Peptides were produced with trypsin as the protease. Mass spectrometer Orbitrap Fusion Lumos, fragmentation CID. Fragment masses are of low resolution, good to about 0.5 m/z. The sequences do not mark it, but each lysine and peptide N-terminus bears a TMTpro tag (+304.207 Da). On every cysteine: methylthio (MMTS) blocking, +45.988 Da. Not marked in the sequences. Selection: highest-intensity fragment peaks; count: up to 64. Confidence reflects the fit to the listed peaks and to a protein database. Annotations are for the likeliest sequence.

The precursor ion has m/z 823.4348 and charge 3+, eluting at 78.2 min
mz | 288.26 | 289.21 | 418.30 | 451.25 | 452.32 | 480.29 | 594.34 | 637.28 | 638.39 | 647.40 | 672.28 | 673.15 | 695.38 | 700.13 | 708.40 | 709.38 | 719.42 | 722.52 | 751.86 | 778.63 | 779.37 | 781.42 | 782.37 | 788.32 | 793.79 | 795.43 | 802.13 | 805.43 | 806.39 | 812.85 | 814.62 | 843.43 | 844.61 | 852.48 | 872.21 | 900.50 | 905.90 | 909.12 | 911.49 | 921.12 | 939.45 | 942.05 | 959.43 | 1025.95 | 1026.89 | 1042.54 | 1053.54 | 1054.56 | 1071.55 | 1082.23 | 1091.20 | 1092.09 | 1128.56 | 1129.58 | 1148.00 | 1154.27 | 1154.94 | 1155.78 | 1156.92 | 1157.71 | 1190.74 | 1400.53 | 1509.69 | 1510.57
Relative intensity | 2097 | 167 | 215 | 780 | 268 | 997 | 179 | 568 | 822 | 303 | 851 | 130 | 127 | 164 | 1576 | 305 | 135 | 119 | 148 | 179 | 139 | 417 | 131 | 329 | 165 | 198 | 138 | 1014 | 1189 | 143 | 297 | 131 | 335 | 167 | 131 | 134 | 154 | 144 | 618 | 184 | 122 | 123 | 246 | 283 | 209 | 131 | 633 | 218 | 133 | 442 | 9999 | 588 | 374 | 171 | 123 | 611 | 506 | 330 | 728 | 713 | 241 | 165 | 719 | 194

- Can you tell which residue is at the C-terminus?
  Arginine, R.

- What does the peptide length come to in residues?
  Residue count: 19.

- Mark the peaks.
  288.26  y2 +LR
647.40  y5 +PFD
959.43  y8 +VGR
480.29  y8++
708.40  y12++
844.61  y15++ +ASN
1025.95  y18++ +SFE
418.30  b1 +L
781.42  b4 +SFE
1053.54  b7 +ASN
1509.69  b11
1091.20  b17++
1082.23  b17-H2O++
782.37  b4 M+1
1054.56  b7 M+1
1510.57  b11 M+1

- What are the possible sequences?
  #1 LSFEASNPPFDVGRPFDLR, almost certain, 99%